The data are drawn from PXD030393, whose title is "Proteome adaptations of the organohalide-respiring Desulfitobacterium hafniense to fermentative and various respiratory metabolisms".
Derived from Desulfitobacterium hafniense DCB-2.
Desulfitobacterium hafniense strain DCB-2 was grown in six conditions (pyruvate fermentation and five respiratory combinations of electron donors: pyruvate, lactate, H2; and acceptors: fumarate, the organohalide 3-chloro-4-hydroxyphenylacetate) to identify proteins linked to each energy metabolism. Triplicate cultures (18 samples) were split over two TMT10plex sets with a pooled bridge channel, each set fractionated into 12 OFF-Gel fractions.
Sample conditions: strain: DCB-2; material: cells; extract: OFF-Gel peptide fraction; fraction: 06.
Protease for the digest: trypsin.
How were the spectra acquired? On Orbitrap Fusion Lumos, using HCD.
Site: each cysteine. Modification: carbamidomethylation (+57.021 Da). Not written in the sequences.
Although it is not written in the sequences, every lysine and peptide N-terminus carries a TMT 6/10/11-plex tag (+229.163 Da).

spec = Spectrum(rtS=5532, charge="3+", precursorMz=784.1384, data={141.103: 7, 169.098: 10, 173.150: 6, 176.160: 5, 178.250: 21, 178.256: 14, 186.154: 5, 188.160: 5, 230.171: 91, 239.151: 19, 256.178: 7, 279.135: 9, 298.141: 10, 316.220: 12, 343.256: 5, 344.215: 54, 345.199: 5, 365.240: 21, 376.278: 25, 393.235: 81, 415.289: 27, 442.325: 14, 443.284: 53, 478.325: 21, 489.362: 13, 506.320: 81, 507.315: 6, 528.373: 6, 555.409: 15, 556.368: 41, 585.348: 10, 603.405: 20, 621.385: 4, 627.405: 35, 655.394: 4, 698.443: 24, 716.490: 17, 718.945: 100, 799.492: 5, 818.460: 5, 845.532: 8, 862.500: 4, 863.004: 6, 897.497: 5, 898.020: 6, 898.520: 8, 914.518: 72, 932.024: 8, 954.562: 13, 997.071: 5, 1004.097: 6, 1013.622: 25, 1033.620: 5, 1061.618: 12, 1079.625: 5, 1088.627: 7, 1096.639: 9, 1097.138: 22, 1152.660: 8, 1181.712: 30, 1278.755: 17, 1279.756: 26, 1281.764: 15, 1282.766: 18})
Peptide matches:
1. NVLAATDVRPAPAELNLK | 99%
PTMs: only the fixed ones | Elemental formula: C99[13C]8H182N26[15N]2O30 | Mass error: +6.3 ppm | Intensity explained: 61% | Bond coverage: 14 of 17 | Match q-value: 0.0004 | Species: Desulfitobacterium hafniense
Fragment annotation:
376.278 y1
489.362 y2
603.405 y3
716.490 y4
845.532 y5
1013.622 y7
507.315 y7^2
1181.712 y9
718.945 y11^2
862.500 y14^2
898.020 y15^2
954.562 y16^2
1004.097 y17^2
344.215 b1
443.284 b2
556.368 b3
627.405 b4
698.443 b5
799.492 b6
914.518 b7
585.348 b9^2
897.497 b7-17
1152.660 b9-17
316.220 a1
415.289 a2
528.373 a3
141.103 int(PA-28)
169.098 int(PA)
256.178 int(VR)
298.141 int(PAE)
230.171 cleaved tag
863.004 y14^2 M+1
898.520 y15^2 M+1